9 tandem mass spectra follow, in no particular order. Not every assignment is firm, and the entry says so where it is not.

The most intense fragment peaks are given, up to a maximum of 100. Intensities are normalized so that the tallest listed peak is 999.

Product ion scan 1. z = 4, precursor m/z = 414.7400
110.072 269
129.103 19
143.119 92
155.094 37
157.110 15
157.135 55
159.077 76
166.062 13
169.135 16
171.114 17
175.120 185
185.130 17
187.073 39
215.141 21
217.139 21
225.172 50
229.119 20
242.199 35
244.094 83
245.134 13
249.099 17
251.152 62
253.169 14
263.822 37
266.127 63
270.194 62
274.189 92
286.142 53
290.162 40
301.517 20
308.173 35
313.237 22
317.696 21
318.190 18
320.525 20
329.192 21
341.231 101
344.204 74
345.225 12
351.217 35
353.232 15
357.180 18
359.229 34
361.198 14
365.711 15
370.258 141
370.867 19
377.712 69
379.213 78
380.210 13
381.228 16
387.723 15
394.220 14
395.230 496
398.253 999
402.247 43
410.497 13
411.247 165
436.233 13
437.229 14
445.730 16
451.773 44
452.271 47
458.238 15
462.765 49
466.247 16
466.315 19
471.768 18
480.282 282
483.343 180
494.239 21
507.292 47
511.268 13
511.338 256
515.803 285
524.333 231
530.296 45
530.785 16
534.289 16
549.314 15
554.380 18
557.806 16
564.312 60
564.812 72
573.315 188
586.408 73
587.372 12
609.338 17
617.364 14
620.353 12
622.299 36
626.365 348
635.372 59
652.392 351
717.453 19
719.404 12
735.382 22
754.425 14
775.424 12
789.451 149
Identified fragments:
175.120: y1 +R
274.189: y2 +V
411.247: y3 +H
524.333: y4 +L
652.392: y5 +Q
789.451: y6 +H
395.230: y6++
263.822: y6+++
451.773: y7++ +L
301.517: y7+++
480.282: y8++ +G
320.525: y8+++
515.803: y9++ +A
344.204: y9+++
573.315: y10++ +D
270.194: b2 +RL
341.231: b3 +A
398.253: b4 +G
511.338: b5 +L
626.365: b6 +D
754.425: b8 +AG
377.712: b8++
157.110: y1-H2O
394.220: y3-NH3
635.372: y5-NH3
318.190: y5-NH3++
471.768: y8-NH3++
507.292: y9-NH3++
564.312: y10-H2O++
253.169: b2-NH3
381.228: b4-NH3
609.338: b6-NH3
242.199: a2
313.237: a3
370.258: a4
483.343: a5
143.119: int(GL-CO)
157.135: int(LA-CO)
159.077: int(DA-CO)
171.114: int(GL)
185.130: int(LA)
187.073: int(DA)
229.119: int(LD)
244.094: int(DAG)
251.152: int(LH)
266.127: int(HQ)
286.142: int(GLD)
308.173: int(GLH)
357.180: int(AGLD)
379.213: int(LHQ)
436.233: int(GLHQ)
110.072: imm(H)
452.271: y7++ isotope
564.812: y10-H2O++ isotope
Proposed sequence: RLAGLDAGLHQLHVR
Conf.: very likely
Formula: C72H122N26O19
Share of listed intensity explained: 86%
Protein's organism: Homo sapiens
Neutral mass: 1654.931 Da
Order taken from the database: R1-L2

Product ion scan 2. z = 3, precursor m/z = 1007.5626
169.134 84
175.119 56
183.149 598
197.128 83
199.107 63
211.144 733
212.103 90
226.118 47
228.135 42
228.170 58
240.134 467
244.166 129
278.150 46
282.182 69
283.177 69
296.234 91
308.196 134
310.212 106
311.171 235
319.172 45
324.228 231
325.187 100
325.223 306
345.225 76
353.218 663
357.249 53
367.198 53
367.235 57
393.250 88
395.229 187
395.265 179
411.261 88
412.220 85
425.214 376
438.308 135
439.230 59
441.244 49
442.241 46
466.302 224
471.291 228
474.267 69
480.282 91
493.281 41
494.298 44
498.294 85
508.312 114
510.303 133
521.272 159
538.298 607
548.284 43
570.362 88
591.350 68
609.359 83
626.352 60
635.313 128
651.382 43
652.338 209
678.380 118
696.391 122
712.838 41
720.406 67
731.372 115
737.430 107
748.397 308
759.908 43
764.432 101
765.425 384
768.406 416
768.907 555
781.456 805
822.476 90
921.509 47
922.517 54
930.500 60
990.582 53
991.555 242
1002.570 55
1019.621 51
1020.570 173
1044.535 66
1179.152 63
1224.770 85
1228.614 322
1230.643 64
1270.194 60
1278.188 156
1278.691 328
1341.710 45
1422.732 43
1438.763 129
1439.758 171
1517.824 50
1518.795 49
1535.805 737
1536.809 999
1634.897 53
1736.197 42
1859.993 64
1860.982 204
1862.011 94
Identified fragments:
175.119: y1 +R
345.225: y3 +GL
474.267: y4 +E
1044.535: y9
1228.614: y11 +PS
1341.710: y12 +L
1438.763: y13 +P
1535.805: y14 +P
768.406: y14++
1634.897: y15 +V
1859.993: y18 +PGA
930.500: y18++
1179.152: y23++
1278.188: y25++ +PT
240.134: b3 +AAP
353.218: b4 +I
466.302: b5 +I
1518.795: y14-NH3
325.223: a4
438.308: a5
226.118: int(PGA)
228.135: int(GAV)
282.182: int(API)
308.196: int(PPL)
310.212: int(PVL)
324.228: int(PII)
325.187: int(PGAV)
395.229: int(PTPV)
395.265: int(APII)
411.261: int(TPVL)
498.294: int(PVLTS)
508.312: int(PTPVL)
609.359: int(PTPVLT)
768.907: y14++ isotope
1278.691: y25++ isotope
1439.758: y13 isotope
1536.809: y14 isotope
Proposed sequence: AAPIIPTPVLTSPGAVPPLPSPSKEEEGLR
Conf.: very likely
Formula: C137H226N34O42
Share of listed intensity explained: 47%
Protein's organism: Homo sapiens
Neutral mass: 3019.666 Da
Order taken from the database: A1-P3, P6-T7, P8-S12, P13-A15, P20-S21, P22-E26, G28-L29

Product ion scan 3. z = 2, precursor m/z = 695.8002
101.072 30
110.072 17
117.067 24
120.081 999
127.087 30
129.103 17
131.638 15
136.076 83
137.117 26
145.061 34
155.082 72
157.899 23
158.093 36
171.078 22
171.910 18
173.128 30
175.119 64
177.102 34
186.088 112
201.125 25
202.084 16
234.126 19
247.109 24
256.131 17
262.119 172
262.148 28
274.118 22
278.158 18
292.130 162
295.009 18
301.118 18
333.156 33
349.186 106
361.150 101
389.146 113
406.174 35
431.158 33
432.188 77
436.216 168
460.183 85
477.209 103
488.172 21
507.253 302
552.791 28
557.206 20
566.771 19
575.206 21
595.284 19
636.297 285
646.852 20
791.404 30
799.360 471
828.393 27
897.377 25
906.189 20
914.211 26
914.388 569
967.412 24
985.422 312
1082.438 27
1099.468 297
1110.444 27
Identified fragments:
175.119: y1 +R
262.148: y2 +S
349.186: y3 +S
436.216: y4 +S
507.253: y5 +A
636.297: y6 +E
799.360: y7 +Y
914.388: y8 +D
985.422: y9 +A
1099.468: y10 +N
145.061: b2 +SG
292.130: b3 +F
406.174: b4 +N
477.209: b5 +A
158.093: y1-NH3
967.412: y9-H2O
1082.438: y10-NH3
274.118: b3-H2O
389.146: b4-NH3
460.183: b5-NH3
575.206: b6-NH3
117.067: a2
186.088: int(NA)
234.126: int(FN-CO)
262.119: int(FN)
333.156: int(FNA)
120.081: imm(F)
136.076: imm(Y)
Proposed sequence: SGFNADYEASSSR
Conf.: near certain
Formula: C57H83N17O24
Share of listed intensity explained: 83%
Protein's organism: Homo sapiens
Neutral mass: 1389.586 Da
Order taken from the database: S1-G2

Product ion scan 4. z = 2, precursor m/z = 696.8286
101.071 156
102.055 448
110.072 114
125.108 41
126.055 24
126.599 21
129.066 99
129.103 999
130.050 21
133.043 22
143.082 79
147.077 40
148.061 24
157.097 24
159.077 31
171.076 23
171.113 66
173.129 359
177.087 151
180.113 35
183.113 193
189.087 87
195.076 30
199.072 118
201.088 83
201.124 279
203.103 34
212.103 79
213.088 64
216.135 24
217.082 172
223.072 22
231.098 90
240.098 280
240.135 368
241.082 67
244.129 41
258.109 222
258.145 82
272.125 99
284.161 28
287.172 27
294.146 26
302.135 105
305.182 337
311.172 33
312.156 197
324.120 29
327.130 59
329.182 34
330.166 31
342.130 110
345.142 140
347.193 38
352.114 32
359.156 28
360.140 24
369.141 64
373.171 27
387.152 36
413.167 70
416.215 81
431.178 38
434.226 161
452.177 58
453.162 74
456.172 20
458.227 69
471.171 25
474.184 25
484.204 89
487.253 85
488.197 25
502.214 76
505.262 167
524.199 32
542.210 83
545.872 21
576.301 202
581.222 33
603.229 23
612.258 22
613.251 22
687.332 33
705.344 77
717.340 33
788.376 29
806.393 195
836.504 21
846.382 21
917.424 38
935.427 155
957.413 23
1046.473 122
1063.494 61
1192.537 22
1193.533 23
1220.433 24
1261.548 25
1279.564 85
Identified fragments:
177.087: y2 +SA
305.182: y3 +K
434.226: y4 +E
505.262: y5 +A
576.301: y6 +A
705.344: y7 +E
806.393: y8 +T
935.427: y9 +E
1063.494: y10 +Q
1192.537: y11 +E
1279.564: y12 +S
201.124: b2 +LS
330.166: b3 +E
458.227: b4 +Q
159.077: y2-H2O
287.172: y3-H2O
416.215: y4-H2O
487.253: y5-H2O
687.332: y7-H2O
788.376: y8-H2O
917.424: y9-H2O
1046.473: y10-NH3
1261.548: y12-H2O
183.113: b2-H2O
312.156: b3-H2O
173.129: a2
272.125: int(EAA)
302.135: int(TEA)
311.172: int(AEK-H2O)
327.130: int(SEQ-H2O)
329.182: int(AEK)
342.130: int(ETE-H2O)
345.142: int(SEQ)
359.156: int(QET)
360.140: int(ETE)
369.141: int(EQE-H2O)
373.171: int(TEAA)
387.152: int(EQE)
431.178: int(ETEA)
474.184: int(SEQE)
488.197: int(EQET)
101.071: imm(Q)
102.055: imm(E)
1193.533: y11 isotope
Proposed sequence: LSEQETEAAEKSA
Conf.: near certain
Formula: C56H93N15O26
Share of listed intensity explained: 51%
Protein's organism: Homo sapiens
Neutral mass: 1391.643 Da
Order taken from the database: S12-A13

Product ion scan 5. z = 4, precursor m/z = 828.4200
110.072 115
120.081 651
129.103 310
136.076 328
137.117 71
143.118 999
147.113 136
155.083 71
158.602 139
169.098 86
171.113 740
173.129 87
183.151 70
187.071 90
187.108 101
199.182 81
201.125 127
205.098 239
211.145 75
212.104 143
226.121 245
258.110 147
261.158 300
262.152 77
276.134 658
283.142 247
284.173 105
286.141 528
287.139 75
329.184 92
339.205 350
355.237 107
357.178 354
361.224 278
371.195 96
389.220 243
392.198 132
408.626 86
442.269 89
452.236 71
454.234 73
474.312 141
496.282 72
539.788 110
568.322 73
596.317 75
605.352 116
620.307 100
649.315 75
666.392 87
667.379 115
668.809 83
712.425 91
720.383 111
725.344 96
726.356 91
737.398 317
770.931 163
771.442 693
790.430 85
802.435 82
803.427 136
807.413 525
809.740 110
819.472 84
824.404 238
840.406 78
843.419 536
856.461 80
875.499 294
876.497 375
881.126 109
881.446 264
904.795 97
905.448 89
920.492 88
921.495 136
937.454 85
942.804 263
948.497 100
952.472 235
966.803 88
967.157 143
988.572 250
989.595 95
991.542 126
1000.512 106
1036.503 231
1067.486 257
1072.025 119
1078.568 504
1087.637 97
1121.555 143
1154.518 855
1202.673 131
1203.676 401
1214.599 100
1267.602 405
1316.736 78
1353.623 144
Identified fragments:
147.113: y1 +K
284.173: y2 +H
605.352: y5 +LHA
720.383: y6 +D
807.413: y7 +S
920.492: y8 +L
991.542: y9 +A
1078.568: y10 +S
539.788: y10++
596.317: y11++ +L
1036.503: y19++
1072.025: y20++ +A
1121.555: y21++ +V
809.740: y23+++ +NA
843.419: y24+++ +T
904.795: y26+++ +AL
966.803: y28+++ +AD
129.103: y1-H2O
452.236: y8-NH3++
169.098: b2-NH3
110.072: imm(H)
Proposed sequence: GKKVADALTNAVAHVDDMPN[Deamidated]ALSALSDLHAHK
Conf.: toss-up
Other candidates: GKKVADALTN[Deamidated]AVAHVDDMPNALSALSDLHAHK (long shot); GKKVADALTNAVAHVDDMPNALSALSDLHAHK as its M+1 isotope (long shot)
Protein's organism: Homo sapiens
Neutral mass: 3309.651 Da

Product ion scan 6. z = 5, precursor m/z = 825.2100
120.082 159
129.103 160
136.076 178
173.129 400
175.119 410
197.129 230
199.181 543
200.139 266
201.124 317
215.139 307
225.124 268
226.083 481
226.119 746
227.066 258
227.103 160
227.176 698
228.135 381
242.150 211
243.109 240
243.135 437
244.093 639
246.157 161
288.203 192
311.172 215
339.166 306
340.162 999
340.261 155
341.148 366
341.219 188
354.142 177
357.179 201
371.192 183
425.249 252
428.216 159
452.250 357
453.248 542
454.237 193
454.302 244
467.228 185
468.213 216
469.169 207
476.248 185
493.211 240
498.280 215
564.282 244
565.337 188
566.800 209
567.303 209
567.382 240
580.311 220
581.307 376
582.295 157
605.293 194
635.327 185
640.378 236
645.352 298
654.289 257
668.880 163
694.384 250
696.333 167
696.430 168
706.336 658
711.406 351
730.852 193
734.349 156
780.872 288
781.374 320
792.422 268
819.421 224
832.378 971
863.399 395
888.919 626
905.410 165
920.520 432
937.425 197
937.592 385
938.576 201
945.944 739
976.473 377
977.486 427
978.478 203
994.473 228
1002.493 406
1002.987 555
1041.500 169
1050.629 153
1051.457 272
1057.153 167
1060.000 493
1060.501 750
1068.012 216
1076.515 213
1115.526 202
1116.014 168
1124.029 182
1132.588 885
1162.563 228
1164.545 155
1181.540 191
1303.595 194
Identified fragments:
175.119: y1 +R
498.280: y4 +SHV
645.352: y5 +F
792.422: y6 +F
920.520: y7 +K
1132.588: y9 +PD
566.800: y9++
635.327: y10++ +H
945.944: y15++
227.176: b2 +LL
711.406: b7
452.250: y7-NH3++
706.336: y11-H2O++
937.425: y15-NH3++
580.311: b6-H2O
694.384: b7-NH3
199.181: a2
228.135: int(GGI)
243.109: int(QGG)
340.162: int(PQN)
341.219: int(LNL)
357.179: int(IQD)
371.192: int(LEQ)
428.216: int(LEQG)
453.248: int(LPQN)
581.307: int(PQNIQ)
696.333: int(PQNIQD)
120.082: imm(F)
567.303: y9++ isotope
Proposed sequence: LLEQGGILPQNIQDQNQDLNLC[Carbamidomethyl]TSC[Carbamidomethyl]HPDKFFSHVR
Conf.: very likely
Formula: C177H277N53O57S2
Share of listed intensity explained: 35%
Protein's organism: Homo sapiens
Neutral mass: 4121.014 Da
Order taken from the database: E3-I7, L8-N20, L21-C25, P27-D28, S32-V34

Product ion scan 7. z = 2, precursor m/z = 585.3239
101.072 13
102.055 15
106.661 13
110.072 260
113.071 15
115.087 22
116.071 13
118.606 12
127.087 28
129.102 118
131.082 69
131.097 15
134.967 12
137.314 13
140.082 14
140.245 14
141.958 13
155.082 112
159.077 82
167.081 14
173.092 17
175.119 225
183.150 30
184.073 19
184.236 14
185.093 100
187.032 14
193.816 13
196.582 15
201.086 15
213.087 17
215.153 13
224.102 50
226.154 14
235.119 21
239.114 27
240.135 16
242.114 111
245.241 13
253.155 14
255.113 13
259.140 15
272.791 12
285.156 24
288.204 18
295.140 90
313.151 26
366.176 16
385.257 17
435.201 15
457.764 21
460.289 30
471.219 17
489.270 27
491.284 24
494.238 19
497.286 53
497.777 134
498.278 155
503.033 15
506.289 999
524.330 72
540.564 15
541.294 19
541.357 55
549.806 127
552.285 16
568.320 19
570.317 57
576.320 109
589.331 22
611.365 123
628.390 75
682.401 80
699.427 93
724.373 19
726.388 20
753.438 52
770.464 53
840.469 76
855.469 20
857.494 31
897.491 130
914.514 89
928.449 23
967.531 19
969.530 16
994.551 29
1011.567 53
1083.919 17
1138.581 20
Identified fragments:
175.119: y1 +R
288.204: y2 +L
541.357: y4 +PR
628.390: y5 +S
699.427: y6 +A
770.464: y7 +A
857.494: y8 +S
914.514: y9 +G
457.764: y9++
1011.567: y10 +P
506.289: y10++
549.806: y11++ +S
159.077: b2 +AS
313.151: b4 +PG
471.219: b6 +SA
524.330: y4-NH3
611.365: y5-NH3
682.401: y6-NH3
753.438: y7-NH3
840.469: y8-NH3
897.491: y9-NH3
994.551: y10-NH3
497.286: y10-H2O++
497.777: y10-NH3++
541.294: y11-NH3++
295.140: b4-H2O
131.082: a2
285.156: a4
576.320: parent-H2O++
127.087: int(PG-CO)
155.082: int(PG)
167.081: int(SP-H2O)
185.093: int(SP)
224.102: int(SPG-H2O)
242.114: int(SPG)
498.278: y10-NH3++ isotope
Proposed sequence: ASPGSAASPRLR
Conf.: near certain
Formula: C48H84N18O16
Share of listed intensity explained: 73%
Protein's organism: Homo sapiens
Neutral mass: 1168.633 Da
Order taken from the database: P9-R10

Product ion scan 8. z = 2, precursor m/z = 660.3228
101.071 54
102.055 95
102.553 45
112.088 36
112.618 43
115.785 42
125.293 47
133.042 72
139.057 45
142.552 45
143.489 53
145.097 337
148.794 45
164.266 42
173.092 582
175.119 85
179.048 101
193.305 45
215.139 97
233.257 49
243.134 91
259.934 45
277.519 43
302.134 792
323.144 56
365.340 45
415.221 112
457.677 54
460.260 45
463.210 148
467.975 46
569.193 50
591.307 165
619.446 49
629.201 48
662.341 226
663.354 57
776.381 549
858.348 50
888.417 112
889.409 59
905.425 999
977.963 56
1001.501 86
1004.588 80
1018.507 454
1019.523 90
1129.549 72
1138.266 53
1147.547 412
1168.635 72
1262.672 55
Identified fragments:
175.119: y1 +R
463.210: y3 +C[Carbamidomethyl]Q
591.307: y4 +K
662.341: y5 +A
776.381: y6 +N
905.425: y7 +E
1018.507: y8 +I
1147.547: y9 +E
173.092: b2 +TA
302.134: b3 +E
415.221: b4 +I
1129.549: y9-H2O
145.097: a2
215.139: int(EI-CO)
243.134: int(EI)
101.071: imm(Q)
102.055: imm(E)
112.088: imm(R-NH3)
133.042: imm(C(cam))
Proposed sequence: TAEIENAKC[Carbamidomethyl]QR
Conf.: near certain
Formula: C52H90N18O20S
Share of listed intensity explained: 74%
Protein's organism: Homo sapiens
Neutral mass: 1318.631 Da
Order taken from the database: T1-A2, C9-Q10

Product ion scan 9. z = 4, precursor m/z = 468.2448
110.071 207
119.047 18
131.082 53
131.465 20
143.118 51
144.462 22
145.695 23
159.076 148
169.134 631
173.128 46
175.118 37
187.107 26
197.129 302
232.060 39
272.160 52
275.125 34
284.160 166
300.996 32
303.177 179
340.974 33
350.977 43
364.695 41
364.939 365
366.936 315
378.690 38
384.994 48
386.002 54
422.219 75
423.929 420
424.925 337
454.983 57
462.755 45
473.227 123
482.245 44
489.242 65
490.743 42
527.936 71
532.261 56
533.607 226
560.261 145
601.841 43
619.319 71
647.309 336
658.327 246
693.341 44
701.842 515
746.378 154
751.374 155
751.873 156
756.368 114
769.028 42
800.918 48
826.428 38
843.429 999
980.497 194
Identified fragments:
175.118: y1 +R
303.177: y2 +Q
489.242: y4 +GE
647.309: y6 +GT
746.378: y7 +V
843.429: y8 +P
422.219: y8++
980.497: y9 +H
490.743: y9++
658.327: y12++ +PTH
701.842: y13++ +S
751.374: y14++ +V
533.607: y15+++ +P
159.076: b2 +TG
272.160: b3 +I
131.082: a2
169.134: int(PV-CO)
187.107: int(VS)
197.129: int(PV)
275.125: int(HH)
284.160: int(PVS)
473.227: int(PTHH)
619.319: int(PVSPTH)
110.071: imm(H)
751.873: y14++ isotope
Proposed sequence: TGIPVSPTHHPVGTGEQR
Conf.: near certain
Formula: C80H128N26O26
Share of listed intensity explained: 66%
Protein's organism: Homo sapiens
Neutral mass: 1868.950 Da
Order taken from the database: T1-G2, P7-H9, G13-T14, G15-E16

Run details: Source organism: Homo sapiens. Peptides were fragmented with HCD.